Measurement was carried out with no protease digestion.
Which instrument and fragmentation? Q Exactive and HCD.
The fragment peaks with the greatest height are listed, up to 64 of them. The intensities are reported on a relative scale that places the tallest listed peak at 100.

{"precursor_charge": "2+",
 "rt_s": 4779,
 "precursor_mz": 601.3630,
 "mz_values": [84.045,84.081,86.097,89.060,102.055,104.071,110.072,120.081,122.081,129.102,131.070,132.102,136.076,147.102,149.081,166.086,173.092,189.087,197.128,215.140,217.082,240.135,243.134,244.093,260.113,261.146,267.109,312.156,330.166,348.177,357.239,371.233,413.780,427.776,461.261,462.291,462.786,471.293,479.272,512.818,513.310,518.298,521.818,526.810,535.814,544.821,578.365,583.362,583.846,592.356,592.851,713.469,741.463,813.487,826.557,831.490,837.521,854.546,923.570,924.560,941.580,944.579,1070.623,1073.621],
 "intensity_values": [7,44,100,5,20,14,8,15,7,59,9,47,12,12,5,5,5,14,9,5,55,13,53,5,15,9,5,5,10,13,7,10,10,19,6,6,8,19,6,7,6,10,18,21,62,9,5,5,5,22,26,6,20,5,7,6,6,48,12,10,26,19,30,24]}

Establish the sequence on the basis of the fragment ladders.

The uncharged mass of the precursor at m/z 601.3630 (2+) is 1200.711 Da.

y ions, from the C-terminus, starting at water plus a proton (19.018):
y1 132.102: +113.084 = L/I
y2 261.146: +129.044 = E
y3 348.177: +87.031 = S
y4 461.261: +113.084 = L/I
y 831.490: +370.229 = a stretch that the mass alone does not identify
y 944.579: +113.089 = L/I
y 1073.621: +129.042 = E
From the end of the y ladder to the whole peptide (MH+): 128.10 = K

The b series is read from the N-terminus and starts from a proton (1.007):
b 371.233: +370.226 = a stretch that the mass alone does not identify
b 741.463: +370.230 = a stretch that the mass alone does not identify
b 854.546: +113.083 = L/I
b 941.580: +87.034 = S
b 1070.623: +129.043 = E
Step from the final b ion to the whole peptide (MH+ - H2O): 113.09 = L/I

Putting the steps together: KEL<370.230>LSEL. This is not a full sequence. L stands for leucine or isoleucine, which have the same mass.

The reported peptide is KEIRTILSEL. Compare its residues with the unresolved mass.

370.230 = RTI (calculated 370.233)
Calculated mass 1200.708 Da; observed 1200.711 Da.

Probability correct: 99%
Explained peaks:
immonium L/I 86.097
b9^2+ 535.814
internal-SE 217.082
y2-H2O 243.134
b7 854.546
y1 132.102
immonium K-NH3 84.081
b9 1070.623
precursor-NH3^2+ 592.851
b8 941.580
y9 1073.621
precursor-H2O^2+ 592.356
b9-H2O^2+ 526.810
b6 741.463
immonium E 102.055
b7^2+ 427.776
y8 944.579
b8^2+ 471.293
internal-SE-CO 189.087
y3 348.177
b2-H2O 240.135
b8-H2O 923.570
y3-H2O 330.166
b3 371.233
b8-NH3 924.560
y2 261.146
internal-TI-H2O 197.128
a7 826.557
immonium E-H2O 84.045
b7-NH3 837.521
y4 461.261
b8-H2O^2+ 462.291
a6 713.469
y7 831.490
y7-H2O 813.487
internal-TI 215.140